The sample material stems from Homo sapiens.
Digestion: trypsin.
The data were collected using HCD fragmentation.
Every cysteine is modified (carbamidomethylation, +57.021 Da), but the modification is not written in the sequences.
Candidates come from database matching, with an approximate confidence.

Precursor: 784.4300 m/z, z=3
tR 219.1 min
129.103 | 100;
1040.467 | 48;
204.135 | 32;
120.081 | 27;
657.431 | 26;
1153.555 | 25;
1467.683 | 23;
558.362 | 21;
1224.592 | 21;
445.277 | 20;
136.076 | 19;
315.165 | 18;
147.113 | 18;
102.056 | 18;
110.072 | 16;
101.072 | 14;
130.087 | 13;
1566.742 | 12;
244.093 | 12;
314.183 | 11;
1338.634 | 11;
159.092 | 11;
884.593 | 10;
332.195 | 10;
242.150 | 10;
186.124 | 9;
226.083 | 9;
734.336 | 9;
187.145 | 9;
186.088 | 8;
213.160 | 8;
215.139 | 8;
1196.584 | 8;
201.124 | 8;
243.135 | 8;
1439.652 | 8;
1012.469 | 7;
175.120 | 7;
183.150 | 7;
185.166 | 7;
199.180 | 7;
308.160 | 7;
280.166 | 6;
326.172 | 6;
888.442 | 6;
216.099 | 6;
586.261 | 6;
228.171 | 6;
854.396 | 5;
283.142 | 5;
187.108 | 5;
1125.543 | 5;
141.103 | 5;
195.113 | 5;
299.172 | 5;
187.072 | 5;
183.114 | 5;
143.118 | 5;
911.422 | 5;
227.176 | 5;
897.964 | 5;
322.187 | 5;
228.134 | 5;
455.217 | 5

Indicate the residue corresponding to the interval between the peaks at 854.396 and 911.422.
The peaks are 57.026 apart, matching glycine (G) with residue mass 57.021.

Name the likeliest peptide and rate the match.
* [-17.0265]-QTLENERGELANEVKVLLQGK, probability 90%

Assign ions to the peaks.
101.072 -> Q immonium, 102.056 -> E immonium, 129.103 -> y1-H2O, 130.087 -> y1-NH3, 147.113 -> y1, 185.166 -> int(VL-CO), 186.088 -> int(AN), 186.124 -> y2-H2O, 187.072 -> int(GE), 187.108 -> y2-NH3, 187.145 -> int(TL-CO), 199.180 -> int(LL-CO), 204.135 -> y2, 213.160 -> int(VL), 215.139 -> int(TL), 216.099 -> int(EN-CO), 226.083 -> int(EN-H2O), 227.176 -> int(LL), 228.171 -> int(VK), 242.150 -> int(LQ), 243.135 -> int(LE), 244.093 -> int(EN), 299.172 -> int(LAN), 308.160 -> b3-H2O, 314.183 -> y3-H2O, 315.165 -> y3-NH3, 326.172 -> b3, 332.195 -> y3, 445.277 -> y4, 455.217 -> b4, 558.362 -> y5, 657.431 -> y6, 734.336 -> b13++, 854.396 -> b7, 884.593 -> y8, 888.442 -> b16-H2O++, 911.422 -> b8, 1012.469 -> a9, 1040.467 -> b9, 1153.555 -> b10, 1224.592 -> b11, 1338.634 -> b12, 1467.683 -> b13, 1566.742 -> b14

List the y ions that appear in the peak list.
y1, y2, y3, y4, y5, y6 and y8.

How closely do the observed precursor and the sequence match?
Theory gives m/z 784.4237; the error is then +8.0 ppm.

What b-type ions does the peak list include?
b3, b4, b7, b8, b9, b10, b11, b12, b13 and b14.

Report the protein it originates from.
Myosin-9 (MYH9, P35579), residues 1220 to 1240.